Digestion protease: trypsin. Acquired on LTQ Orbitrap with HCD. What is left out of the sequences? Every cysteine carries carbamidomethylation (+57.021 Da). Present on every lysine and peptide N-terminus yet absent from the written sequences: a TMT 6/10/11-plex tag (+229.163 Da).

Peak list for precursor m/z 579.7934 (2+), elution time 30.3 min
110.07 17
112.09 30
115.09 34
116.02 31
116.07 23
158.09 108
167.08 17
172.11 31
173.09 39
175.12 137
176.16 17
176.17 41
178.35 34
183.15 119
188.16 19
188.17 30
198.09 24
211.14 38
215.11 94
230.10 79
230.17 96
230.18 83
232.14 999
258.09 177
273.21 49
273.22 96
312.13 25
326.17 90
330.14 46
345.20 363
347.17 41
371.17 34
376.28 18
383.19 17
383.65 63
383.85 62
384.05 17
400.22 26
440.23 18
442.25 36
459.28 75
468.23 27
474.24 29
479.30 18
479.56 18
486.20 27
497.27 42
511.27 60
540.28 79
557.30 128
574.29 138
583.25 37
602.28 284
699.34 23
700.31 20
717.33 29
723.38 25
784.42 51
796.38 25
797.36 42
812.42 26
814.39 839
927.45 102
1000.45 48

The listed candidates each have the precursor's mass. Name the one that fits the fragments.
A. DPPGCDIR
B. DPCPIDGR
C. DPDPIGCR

B, which is DPCPIDGR.

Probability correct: 99%
Assigned peaks:
y1	175.12
y2	232.14
y3	347.17
y5	557.30
y6	717.33
y7	814.39
b1	345.20
b2	442.25
b3	602.28
b4	699.34
b5	812.42
b6	927.45
y1-NH3	158.09
y2-NH3	215.11
y3-NH3	330.14
y5-NH3	540.28
y6-NH3	700.31
y7-H2O	796.38
y7-NH3	797.36
a3	574.29
a5	784.42
internal PI-CO	183.15
internal PI	211.14
internal PC-CO	230.10
internal PC	258.09
internal PID	326.17
internal CPI	371.17
internal PIDG	383.19
internal PCPI	468.23
internal CPID	486.20
internal PCPID	583.25
imm R-NH3	112.09
tag ion	230.17